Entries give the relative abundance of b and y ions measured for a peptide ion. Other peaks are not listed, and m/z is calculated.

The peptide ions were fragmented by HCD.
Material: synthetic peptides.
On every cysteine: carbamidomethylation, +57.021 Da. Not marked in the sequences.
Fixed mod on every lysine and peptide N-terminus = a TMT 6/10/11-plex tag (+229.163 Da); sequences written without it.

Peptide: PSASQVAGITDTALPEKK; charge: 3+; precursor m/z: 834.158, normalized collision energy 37
367.270	70	y2^2
376.276	190	y1
414.255	70	b2
480.318	480	y4^2
485.292	100	b3
536.860	150	y5^2
572.324	80	b4
622.903	230	y7^2
680.416	30	y8^2
700.383	380	b5
730.940	60	y9^2
733.534	110	y2
787.482	20	y10^2
799.451	310	b6
815.993	30	y11^2
851.511	50	y12^2
862.576	50	y3
870.488	290	b7
901.045	20	y13^2
927.510	519	b8
959.629	999	y4
1008.591	20	y15^2
1040.594	220	b9
1063.099	10	b17^2
1072.713	140	y5
1141.641	40	b10
1143.750	80	y6
1244.798	70	y7
1256.668	140	b11
1357.716	40	b12
1359.825	60	y8
1428.753	70	b13
1460.872	70	y9
1541.837	50	b14
1630.978	20	y11
1702.015	30	y12

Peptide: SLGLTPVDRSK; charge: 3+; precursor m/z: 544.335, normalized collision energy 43
310.208	999	y3^2
317.202	460	b1
367.722	40	y4^2
376.276	210	y1
430.286	140	b2
463.308	320	y2
465.782	150	y6^2
487.308	579	b3
516.306	40	y7^2
572.848	20	y8^2
584.848	40	b9^2
600.392	350	b4
619.409	60	y3
628.364	20	b10^2
657.901	80	y10^2
701.440	320	b5
734.436	20	y4
897.561	10	b7
930.557	100	y6
1012.588	40	b8
1031.605	30	y7
1201.710	10	y9

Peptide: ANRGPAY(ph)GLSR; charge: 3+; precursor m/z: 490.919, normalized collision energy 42
175.119	999	y1
262.151	380	y2
286.179	569	b3^2
301.207	450	b1
314.690	140	b4^2
363.216	40	b5^2
375.235	110	y3
398.735	240	b6^2
415.250	360	b2
422.192	200	y7^2
432.257	729	y4
450.702	30	y8^2
520.250	360	b7^2
548.761	509	b8^2
571.351	30	b3
585.774	20	y10^2
605.303	70	b9^2
648.819	150	b10^2
675.286	330	y5
746.323	340	y6
843.376	260	y7
900.398	180	y8
1096.514	30	b8

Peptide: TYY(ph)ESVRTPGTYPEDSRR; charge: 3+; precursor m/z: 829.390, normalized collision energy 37
175.119	999	y1
209.630	30	y3^2
331.220	130	y2
380.191	20	y6^2
418.252	270	y3
461.723	20	y7^2
494.281	50	b2
533.279	40	y4
589.283	50	y10^2
604.781	170	b7^2
639.807	30	y11^2
655.305	40	b8^2
717.858	20	y12^2
732.342	20	b10^2
737.311	30	b3
759.374	50	y6
767.392	10	y13^2
810.908	30	y14^2
864.398	40	b12^2
866.353	80	b4
953.385	40	b5
977.445	50	b14^2
1034.959	130	b15^2
1052.454	30	b6
1078.476	40	y17^2
1080.507	20	y9
1156.525	60	b17^2
1177.560	30	y10

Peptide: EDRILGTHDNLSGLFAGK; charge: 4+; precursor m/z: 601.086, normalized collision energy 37
315.674	20	b3^2
326.205	40	y4^2
359.213	30	b1
376.276	160	y1
384.551	30	b8^3
422.893	200	b9^3
433.297	999	y2
460.907	669	b10^3
474.240	50	b2
498.602	130	b11^3
504.334	899	y3
507.793	50	b7^2
515.946	80	y13^3
527.612	80	b12^3
546.620	350	b13^3
576.322	100	b8^2
584.314	20	b14^3
630.341	10	b3
633.337	20	b15^3
633.836	300	b9^2
651.403	460	y4
690.857	360	b10^2
747.399	100	b11^2
764.487	10	y5
773.415	10	y13^2
790.915	60	b12^2
819.426	450	b13^2
821.508	60	y6
875.968	110	b14^2
908.540	40	y7

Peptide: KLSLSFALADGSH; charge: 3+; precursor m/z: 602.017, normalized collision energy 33
156.077	999	y1
243.109	150	y2
294.218	50	b1^2
300.130	240	y3
350.760	50	b2^2
394.276	140	b3^2
415.157	80	y4
450.818	90	b4^2
486.194	60	y5
494.334	200	b5^2
567.868	330	b6^2
587.428	20	b1
599.278	30	y6
603.387	929	b7^2
659.929	420	b8^2
670.315	20	y7
695.447	150	b9^2
752.961	330	b10^2
781.471	150	b11^2
824.987	110	b12^2
900.628	10	b4
904.416	10	y9
987.660	20	b5
1134.729	10	b6
1205.766	30	b7